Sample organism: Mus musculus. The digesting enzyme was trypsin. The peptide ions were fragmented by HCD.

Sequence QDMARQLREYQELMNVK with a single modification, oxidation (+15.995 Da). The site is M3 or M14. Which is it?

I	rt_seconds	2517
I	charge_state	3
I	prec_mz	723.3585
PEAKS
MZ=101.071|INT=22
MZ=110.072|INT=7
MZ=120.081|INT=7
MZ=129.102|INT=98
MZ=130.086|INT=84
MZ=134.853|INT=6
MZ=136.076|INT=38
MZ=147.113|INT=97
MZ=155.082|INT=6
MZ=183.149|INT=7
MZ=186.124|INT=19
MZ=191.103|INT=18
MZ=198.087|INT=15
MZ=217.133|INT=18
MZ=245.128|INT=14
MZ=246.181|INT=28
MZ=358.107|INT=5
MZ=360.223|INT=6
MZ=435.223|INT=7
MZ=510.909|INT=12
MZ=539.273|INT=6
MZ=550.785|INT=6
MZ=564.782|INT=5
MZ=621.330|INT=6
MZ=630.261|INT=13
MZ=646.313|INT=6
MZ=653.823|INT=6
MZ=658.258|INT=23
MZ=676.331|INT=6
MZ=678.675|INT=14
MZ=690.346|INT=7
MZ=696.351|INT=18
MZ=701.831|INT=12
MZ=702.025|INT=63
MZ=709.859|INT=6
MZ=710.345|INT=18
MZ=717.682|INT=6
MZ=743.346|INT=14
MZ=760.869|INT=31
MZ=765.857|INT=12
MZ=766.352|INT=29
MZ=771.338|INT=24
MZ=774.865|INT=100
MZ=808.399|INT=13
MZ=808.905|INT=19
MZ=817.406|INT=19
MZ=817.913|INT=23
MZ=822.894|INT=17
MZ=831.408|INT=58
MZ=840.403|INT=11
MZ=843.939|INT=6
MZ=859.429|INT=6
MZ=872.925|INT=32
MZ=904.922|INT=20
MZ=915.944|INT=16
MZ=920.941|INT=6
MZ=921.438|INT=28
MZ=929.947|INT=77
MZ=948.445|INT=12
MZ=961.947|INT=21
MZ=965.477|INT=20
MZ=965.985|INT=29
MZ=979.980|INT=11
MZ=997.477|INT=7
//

The peptide is QDMARQLREYQELM(ox)NVK; the site is M14. Judged by b11²⁺ at 710.345, b12²⁺ at 774.865 and b13²⁺ at 831.408, the fit is to M14 and not to M3.

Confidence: very strong
Peak labels: 147.11 is y1 +K; 246.18 is y2 +V; 360.22 is y3 +N; 564.78 is b9²⁺; 646.31 is b10²⁺ +Y; 710.35 is b11²⁺ +Q; 774.87 is b12²⁺ +E; 831.41 is b13²⁺ +L; 904.92 is b14²⁺ +M(ox); 961.95 is b15²⁺ +N; 129.10 is y1-H2O; 130.09 is y1-NH3; 859.43 is y7-H2O; 358.11 is b3-NH3; 701.83 is b11-NH3²⁺; 765.86 is b12-H2O²⁺; 766.35 is b12-NH3²⁺; 822.89 is b13-NH3²⁺; 101.07 is a1; 702.03 is p-CH4SO³⁺; 717.68 is p-NH3³⁺; 136.08 is Y immonium